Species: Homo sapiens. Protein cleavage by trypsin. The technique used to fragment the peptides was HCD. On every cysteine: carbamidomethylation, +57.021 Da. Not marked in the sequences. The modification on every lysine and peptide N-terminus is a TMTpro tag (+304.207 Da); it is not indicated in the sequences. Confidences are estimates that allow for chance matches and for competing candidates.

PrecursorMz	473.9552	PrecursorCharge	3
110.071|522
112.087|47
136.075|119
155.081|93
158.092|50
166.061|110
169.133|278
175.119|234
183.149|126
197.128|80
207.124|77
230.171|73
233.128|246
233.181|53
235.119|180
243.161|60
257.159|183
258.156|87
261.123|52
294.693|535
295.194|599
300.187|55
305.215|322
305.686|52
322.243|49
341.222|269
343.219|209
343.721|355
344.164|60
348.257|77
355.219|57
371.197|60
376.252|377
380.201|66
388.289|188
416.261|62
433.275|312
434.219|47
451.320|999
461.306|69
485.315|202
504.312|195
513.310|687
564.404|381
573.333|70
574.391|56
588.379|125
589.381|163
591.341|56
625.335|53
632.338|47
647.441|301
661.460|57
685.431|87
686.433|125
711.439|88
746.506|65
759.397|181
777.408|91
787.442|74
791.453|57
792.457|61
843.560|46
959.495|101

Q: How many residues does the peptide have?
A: The peptide is 7 residues long.

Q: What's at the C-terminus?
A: Lysine, symbol K.

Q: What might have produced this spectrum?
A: AHPVM[+15.9949]LK, fairly confident

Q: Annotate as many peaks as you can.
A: 110.071 is immonium H | 257.159 is b2++ | 305.215 is intact tag | 305.686 is b3++ | 344.164 is PVM[+15.9949] internal | 348.257 is a1+ | 355.219 is b4++ | 376.252 is b1+ | 451.320 is y1+ | 485.315 is a2+ | 513.310 is b2+ | 564.404 is y2+ | 647.441 is y3-CH4SO+ | 711.439 is y3+ | 746.506 is y4-CH4SO+ | 843.560 is y5-CH4SO+

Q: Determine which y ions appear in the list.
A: y1, y2 and y3.